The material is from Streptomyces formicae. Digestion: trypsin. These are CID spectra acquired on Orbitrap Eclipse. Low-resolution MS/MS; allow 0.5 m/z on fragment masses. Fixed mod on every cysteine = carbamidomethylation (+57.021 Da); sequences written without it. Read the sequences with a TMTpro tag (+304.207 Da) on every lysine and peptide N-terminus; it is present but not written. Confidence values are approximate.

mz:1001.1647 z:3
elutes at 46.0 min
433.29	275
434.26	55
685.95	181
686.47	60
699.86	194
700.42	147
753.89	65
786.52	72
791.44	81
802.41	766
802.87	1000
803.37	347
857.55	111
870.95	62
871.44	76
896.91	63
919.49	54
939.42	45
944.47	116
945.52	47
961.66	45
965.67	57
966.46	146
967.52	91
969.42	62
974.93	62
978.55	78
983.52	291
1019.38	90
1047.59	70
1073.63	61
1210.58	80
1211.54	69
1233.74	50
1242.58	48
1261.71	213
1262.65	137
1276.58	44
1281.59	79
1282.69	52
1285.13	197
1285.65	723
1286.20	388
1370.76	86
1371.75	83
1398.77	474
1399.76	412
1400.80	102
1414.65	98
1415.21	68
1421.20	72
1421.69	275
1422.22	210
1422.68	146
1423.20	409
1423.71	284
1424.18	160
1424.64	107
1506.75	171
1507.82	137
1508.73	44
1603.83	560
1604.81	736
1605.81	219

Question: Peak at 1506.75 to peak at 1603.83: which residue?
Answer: The gap equals 97.08 and corresponds to proline (P), which has a residue mass of 97.05.

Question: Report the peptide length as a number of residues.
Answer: Residue count: 25.

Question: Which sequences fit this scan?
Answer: QPQQASGPYHPPQAYQQGSQTGSVR (99%)

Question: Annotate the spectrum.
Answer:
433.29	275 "b1"
434.26	55 "b1 isotope"
685.95	181 "?"
686.47	60 "?"
699.86	194 "b10^2"
700.42	147 "?"
753.89	65 "y14^2"
786.52	72 "b4"
791.44	81 "y8"
802.41	766 "?"
802.87	1000 "y15^2"
803.37	347 "?"
857.55	111 "b5"
870.95	62 "y16^2"
871.44	76 "?"
896.91	63 "?"
919.49	54 "y9"
939.42	45 "?"
944.47	116 "b6"
945.52	47 "b6 isotope"
961.66	45 "?"
965.67	57 "?"
966.46	146 "?"
967.52	91 "?"
969.42	62 "?"
974.93	62 "?"
978.55	78 "?"
983.52	291 "b7-H2O"
1019.38	90 "?"
1047.59	70 "y10"
1073.63	61 "?"
1210.58	80 "y11"
1211.54	69 "y11 isotope"
1233.74	50 "?"
1242.58	48 "?"
1261.71	213 "b9"
1262.65	137 "b9 isotope"
1276.58	44 "?"
1281.59	79 "y12"
1282.69	52 "y12 isotope"
1285.13	197 "y24^2"
1285.65	723 "?"
1286.20	388 "?"
1370.76	86 "a10"
1371.75	83 "?"
1398.77	474 "b10"
1399.76	412 "b10 isotope"
1400.80	102 "?"
1414.65	98 "b24^2"
1415.21	68 "?"
1421.20	72 "?"
1421.69	275 "?"
1422.22	210 "?"
1422.68	146 "?"
1423.20	409 "?"
1423.71	284 "?"
1424.18	160 "?"
1424.64	107 "?"
1506.75	171 "y14"
1507.82	137 "y14 isotope"
1508.73	44 "?"
1603.83	560 "y15"
1604.81	736 "?"
1605.81	219 "?"